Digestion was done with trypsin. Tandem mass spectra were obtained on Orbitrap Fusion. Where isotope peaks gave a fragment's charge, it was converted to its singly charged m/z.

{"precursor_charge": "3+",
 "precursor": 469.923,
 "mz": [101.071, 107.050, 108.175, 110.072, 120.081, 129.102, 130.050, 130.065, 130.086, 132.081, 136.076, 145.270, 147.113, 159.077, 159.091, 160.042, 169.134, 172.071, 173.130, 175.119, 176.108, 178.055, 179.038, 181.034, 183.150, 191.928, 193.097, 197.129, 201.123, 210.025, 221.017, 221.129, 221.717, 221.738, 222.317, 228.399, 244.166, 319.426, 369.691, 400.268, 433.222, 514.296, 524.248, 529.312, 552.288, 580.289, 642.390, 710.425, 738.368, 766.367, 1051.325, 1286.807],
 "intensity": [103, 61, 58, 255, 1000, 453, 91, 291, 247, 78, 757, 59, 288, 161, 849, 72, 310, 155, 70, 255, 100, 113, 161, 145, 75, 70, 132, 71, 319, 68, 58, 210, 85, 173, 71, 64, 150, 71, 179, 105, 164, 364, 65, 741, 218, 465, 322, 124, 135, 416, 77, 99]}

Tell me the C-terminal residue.
Lysine, symbol K.

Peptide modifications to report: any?
No, none to report.

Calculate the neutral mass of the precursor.
A neutral mass of 1406.747 Da follows from (m/z − 1.00728) × 3.

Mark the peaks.
| m/z | ion |
|---|---|
| 147.113 | y1 |
| 244.166 | y2 |
| 400.268 | y3 |
| 529.312 | y4 |
| 642.390 | y5 |
| 433.222 | b3 |
| 580.289 | b4 |
| 766.367 | b5 |
| 129.102 | y1-H2O |
| 130.086 | y1-NH3 |
| 738.368 | a5 |
| 120.081 | immonium F |
| 159.091 | immonium W |

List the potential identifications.
FREFWIERPK, 99%

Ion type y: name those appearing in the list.
y1, y2, y3, y4 and y5.